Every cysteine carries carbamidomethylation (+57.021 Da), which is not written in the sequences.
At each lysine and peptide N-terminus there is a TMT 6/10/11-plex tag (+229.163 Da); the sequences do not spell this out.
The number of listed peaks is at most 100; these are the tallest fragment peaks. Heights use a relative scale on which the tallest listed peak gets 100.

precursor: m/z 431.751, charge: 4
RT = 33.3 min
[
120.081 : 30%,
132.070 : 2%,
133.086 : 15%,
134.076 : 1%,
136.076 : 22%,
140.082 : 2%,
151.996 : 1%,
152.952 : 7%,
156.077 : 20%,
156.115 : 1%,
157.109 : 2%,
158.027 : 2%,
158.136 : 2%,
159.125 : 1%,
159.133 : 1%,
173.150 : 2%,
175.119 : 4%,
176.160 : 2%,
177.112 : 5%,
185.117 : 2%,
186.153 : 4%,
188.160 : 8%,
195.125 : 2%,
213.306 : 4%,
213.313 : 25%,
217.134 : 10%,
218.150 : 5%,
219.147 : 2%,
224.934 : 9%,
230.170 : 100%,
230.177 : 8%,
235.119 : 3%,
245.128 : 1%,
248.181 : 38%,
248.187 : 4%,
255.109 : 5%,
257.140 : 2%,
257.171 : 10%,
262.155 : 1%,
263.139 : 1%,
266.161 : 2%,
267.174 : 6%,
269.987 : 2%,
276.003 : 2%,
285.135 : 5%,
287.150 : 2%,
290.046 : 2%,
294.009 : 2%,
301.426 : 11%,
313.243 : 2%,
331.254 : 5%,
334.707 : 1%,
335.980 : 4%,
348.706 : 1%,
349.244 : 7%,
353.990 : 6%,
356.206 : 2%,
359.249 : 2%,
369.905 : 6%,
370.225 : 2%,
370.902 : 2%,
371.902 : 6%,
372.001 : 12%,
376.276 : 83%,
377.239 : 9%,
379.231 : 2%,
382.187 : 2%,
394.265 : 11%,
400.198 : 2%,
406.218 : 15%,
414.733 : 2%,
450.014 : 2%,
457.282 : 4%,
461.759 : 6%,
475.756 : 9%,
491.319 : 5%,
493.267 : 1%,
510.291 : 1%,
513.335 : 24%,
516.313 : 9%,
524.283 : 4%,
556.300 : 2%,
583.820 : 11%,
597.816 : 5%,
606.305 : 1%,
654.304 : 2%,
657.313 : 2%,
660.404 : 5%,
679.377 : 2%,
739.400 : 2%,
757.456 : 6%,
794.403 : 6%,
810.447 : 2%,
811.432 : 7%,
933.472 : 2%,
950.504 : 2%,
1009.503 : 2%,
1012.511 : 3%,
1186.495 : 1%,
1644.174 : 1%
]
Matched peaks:
mz,ion
376.276,y1 +K
513.335,y2 +H
257.171,y2++
660.404,y3 +F
757.456,y4 +P
379.231,y4++
457.282,y5++ +R
377.239,b1 +F
267.174,b2++ +R
348.706,b3++ +Y
811.432,b4 +D
406.218,b4++
359.249,y1-NH3
516.313,b2-NH3
679.377,b3-NH3
794.403,b4-NH3
950.504,b5-NH3
475.756,b5-NH3++
524.283,b6-NH3++
597.816,b7-NH3++
349.244,a1
382.187,int PFH
120.081,imm(F)
136.076,imm(Y)
230.170,intact tag
Possible sequences:
1. FRYDRPFHK (99%)
Modified residues: only the fixed ones
Monoisotopic mass: 1722.9724 Da
Matched intensity: 52%
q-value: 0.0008

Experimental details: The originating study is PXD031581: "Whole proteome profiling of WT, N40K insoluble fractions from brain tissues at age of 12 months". The analysed material came from Mus musculus. Sample conditions: run type: fraction series; material: hippocampus; time: 12 months of age; extract: RIPA-insoluble fraction (8 M urea, 2% SDS); tmt mix: wild type and N40K transgenic; fraction: 32. The peptides come from proteins digested with trypsin. The measurements used Q Exactive HF as the mass spectrometer and HCD for fragmentation.